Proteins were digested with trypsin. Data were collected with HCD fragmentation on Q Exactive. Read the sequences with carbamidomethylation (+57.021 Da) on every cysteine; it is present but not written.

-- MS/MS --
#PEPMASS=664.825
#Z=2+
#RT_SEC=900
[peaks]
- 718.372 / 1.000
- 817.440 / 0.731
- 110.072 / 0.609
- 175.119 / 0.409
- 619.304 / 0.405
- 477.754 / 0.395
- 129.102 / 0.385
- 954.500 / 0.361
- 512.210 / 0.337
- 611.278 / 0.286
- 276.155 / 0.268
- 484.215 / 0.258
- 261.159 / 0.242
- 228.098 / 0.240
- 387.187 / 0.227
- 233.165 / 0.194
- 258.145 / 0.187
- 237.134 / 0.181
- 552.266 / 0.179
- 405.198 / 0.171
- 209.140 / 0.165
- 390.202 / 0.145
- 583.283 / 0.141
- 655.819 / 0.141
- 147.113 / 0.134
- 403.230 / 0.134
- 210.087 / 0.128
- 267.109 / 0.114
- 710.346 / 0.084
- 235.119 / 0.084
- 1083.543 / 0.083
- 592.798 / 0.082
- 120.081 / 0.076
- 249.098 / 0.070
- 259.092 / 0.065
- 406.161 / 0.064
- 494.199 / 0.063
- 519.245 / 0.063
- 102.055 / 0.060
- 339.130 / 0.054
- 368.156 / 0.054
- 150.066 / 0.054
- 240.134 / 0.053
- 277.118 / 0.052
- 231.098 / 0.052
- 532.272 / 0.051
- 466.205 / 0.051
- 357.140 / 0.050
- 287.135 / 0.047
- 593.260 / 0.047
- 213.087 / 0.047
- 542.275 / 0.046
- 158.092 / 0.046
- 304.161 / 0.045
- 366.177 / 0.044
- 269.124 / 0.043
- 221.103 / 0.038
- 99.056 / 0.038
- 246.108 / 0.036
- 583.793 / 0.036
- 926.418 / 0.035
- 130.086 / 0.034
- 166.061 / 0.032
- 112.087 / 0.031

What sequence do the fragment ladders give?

Neutral precursor mass: 1327.635 Da, from m/z 664.825 at charge 2+.

Here is the y series, read from the C-terminus and starting from water plus a proton (19.018):
y1 175.119: +156.101 = R
y2 304.161: +129.042 = E
y3 403.230: +99.069 = V
y4 532.272: +129.042 = E
y5 619.304: +87.032 = S
y6 718.372: +99.068 = V
y7 817.440: +99.068 = V
y8 954.500: +137.060 = H
y9 1083.543: +129.043 = E
Spacing between the final y ion and MH+: 245.10 = tentatively M + N, order unknown

From a start of one proton (1.007), the b ions read from the N-terminal end:
b? 246.108: +245.101 = tentatively M + N, order unknown
b? 512.210: +266.102 = tentatively E + H, order unknown
b? 611.278: +99.068 = V
b? 710.346: +99.068 = V
b? 926.418: +216.072 = tentatively D + T, or E + S, order unknown
Between the last b ion and the whole peptide (MH+ - H2O): 384.21 = unidentified residues

The steps fix {245.101}EHVVSEVER, where a mass stands for residues that they leave open.

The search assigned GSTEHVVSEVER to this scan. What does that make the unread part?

GST weighs 245.101, for the gap of 245.101.
Whole peptide: calculated 1327.637 Da, measured 1327.635.

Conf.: 99%
Fragment ions:
* 718.372 = y6
* 817.440 = y7
* 110.072 = Imm-H
* 175.119 = y1
* 619.304 = y5
* 477.754 = y8 2+
* 954.500 = y8
* 512.210 = b5
* 611.278 = b6
* 484.215 = a5
* 228.098 = b3-H2O
* 237.134 = int. HV
* 209.140 = int. HV-CO
* 583.283 = a6
* 655.819 = prec-H2O 2+
* 403.230 = y3
* 267.109 = int. EH
* 710.346 = b7
* 1083.543 = y9
* 592.798 = y10 2+
* 249.098 = int. EH-H2O
* 494.199 = b5-H2O
* 102.055 = Imm-E
* 368.156 = int. TEH
* 231.098 = int. TE
* 532.272 = y4
* 357.140 = b4-H2O
* 287.135 = y2-NH3
* 213.087 = int. TE-H2O
* 542.275 = y9 2+
* 158.092 = y1-NH3
* 304.161 = y2
* 366.177 = int. EHV
* 246.108 = b3
* 583.793 = y10-H2O 2+
* 926.418 = b9
* 112.087 = Imm-R-NH3